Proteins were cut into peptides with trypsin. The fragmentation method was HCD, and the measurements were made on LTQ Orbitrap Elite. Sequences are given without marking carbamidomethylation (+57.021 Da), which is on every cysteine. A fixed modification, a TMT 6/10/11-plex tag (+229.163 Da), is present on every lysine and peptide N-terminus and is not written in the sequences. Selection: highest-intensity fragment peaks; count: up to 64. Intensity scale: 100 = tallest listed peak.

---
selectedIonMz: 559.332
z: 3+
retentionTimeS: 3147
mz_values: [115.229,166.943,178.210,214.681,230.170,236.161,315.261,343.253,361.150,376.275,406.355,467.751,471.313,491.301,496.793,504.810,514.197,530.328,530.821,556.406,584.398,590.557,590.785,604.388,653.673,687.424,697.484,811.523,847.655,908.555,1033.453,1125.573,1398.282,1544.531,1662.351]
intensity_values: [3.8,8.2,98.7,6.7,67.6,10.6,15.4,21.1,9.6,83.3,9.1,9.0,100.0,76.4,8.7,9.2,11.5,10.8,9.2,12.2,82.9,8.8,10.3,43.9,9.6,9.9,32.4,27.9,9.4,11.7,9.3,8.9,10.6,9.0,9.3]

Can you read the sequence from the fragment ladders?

Taking the precursor at m/z 559.332 with its charge of 3+, we get a neutral mass of 1674.974 Da.

We read the y series from the C-terminus, starting from water plus a proton (19.018):
y1 376.275: +357.257 = K(+229.16)
y2 491.301: +115.026 = D
y3 604.388: +113.087 = L/I
Taking the last y ion from MH+ leaves 1071.59 = residues left unassigned

b series, N-terminal end first, starting from the mass of a proton (1.007):
b1 343.253: +342.246 = L/I with the terminal +229.16
b2 471.313: +128.060 = Q
b3 584.398: +113.085 = L/I
b4 697.484: +113.086 = L/I
b5 811.523: +114.039 = N

Joining the ladders at b 811.523 and y 604.388: 261.08 = a gap that may be C(+57.02) + T, or M(+15.99) + N (this step gives no order)

Sequence with mass gaps: LQLLN<261.08>LDK. Leu and Ile weigh the same, so both are written L.

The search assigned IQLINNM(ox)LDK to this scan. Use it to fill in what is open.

NM(ox) weighs 261.078, for the gap of 261.08.
Total: 1674.974 Da calculated, 1674.974 Da from the precursor.

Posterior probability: 99%
Peak annotations:
ion	m/z
y1	376.28
y2	491.30
y3	604.39
b1	343.25
b2	471.31
b3	584.40
b4	697.48
b5	811.52
y4-CH4SO	687.42
a1	315.26
a3	556.41
cleaved tag	230.17